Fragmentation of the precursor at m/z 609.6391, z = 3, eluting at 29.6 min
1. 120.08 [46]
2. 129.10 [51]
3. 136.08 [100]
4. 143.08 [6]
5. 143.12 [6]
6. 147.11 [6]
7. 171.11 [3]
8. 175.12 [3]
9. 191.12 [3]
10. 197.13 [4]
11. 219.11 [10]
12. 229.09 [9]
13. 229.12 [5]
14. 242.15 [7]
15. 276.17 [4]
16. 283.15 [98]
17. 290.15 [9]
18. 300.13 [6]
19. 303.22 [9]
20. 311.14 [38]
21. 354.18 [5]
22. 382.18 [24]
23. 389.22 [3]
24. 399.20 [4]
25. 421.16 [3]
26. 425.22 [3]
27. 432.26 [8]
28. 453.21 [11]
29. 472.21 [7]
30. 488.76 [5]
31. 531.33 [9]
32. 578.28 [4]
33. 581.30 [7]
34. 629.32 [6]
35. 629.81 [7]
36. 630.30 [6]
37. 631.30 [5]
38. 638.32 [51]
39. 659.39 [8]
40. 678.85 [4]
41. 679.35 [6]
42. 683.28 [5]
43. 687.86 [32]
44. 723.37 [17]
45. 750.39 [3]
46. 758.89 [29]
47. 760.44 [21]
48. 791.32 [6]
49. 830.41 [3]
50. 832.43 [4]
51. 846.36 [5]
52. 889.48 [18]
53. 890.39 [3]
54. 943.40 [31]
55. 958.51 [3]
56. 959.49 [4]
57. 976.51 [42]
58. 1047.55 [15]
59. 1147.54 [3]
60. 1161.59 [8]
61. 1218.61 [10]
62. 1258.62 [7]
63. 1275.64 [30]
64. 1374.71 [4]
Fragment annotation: 120.08 is imm F, 129.10 is y1-H2O, 136.08 is imm Y, 143.08 is internal-AA, 143.12 is internal-AV-CO, 147.11 is y1, 171.11 is internal-AV, 191.12 is internal-FA-CO, 219.11 is internal-FA, 229.09 is internal-GGN, 229.12 is internal-VE, 242.15 is internal-AAV, 283.15 is a2, 290.15 is internal-FAA, 300.13 is internal-GGNA, 303.22 is y2, 311.14 is b2, 354.18 is a3, 382.18 is b3, 389.22 is internal-FAAV, 425.22 is a4, 432.26 is y3, 453.21 is b4, 488.76 is y8++, 531.33 is y4, 581.30 is y10++, 629.32 is y12-H2O++, 629.81 is y12-NH3++, 638.32 is y12++, 659.39 is y5, 678.85 is y13-H2O++, 679.35 is y13-NH3++, 687.86 is y13++, 723.37 is y14++, 750.39 is y15-NH3++, 758.89 is y15++, 760.44 is y6, 832.43 is y16++, 889.48 is y7, 958.51 is y8-H2O, 959.49 is y8-NH3, 976.51 is y8, 1047.55 is y9, 1161.59 is y10, 1218.61 is y11, 1258.62 is y12-NH3, 1275.64 is y12, 1374.71 is y13
Potential peptides: {"YFAAVGGNASETQVERK": "near certain, 99%"}
Molecular formula: C79H123N23O27
Mass error: -0.2 ppm
Intensity explained: 89%
Backbone bonds with an ion: 16 of 16
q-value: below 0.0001
Protein match: Unconventional myosin-Va isoform X1 (LOC113499869, A0A7E5W6V9)
Residues: 177-193
Organism: Trichoplusia ni
Neutral mass: 1825.895 Da
Order taken from the database: none

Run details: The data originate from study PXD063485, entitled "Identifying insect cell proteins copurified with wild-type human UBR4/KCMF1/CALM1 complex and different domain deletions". Organism of origin: Trichoplusia ni. Recorded for this sample: strain: High Five cells; material: purified recombinant human UBR4/KCMF1/CALM1 complex with copurified insect proteins; extract: HisTrap affinity and size-exclusion purification. Cleavage enzyme: trypsin. Mass spectrometer: Orbitrap Exploris 480. Fragmentation method: HCD.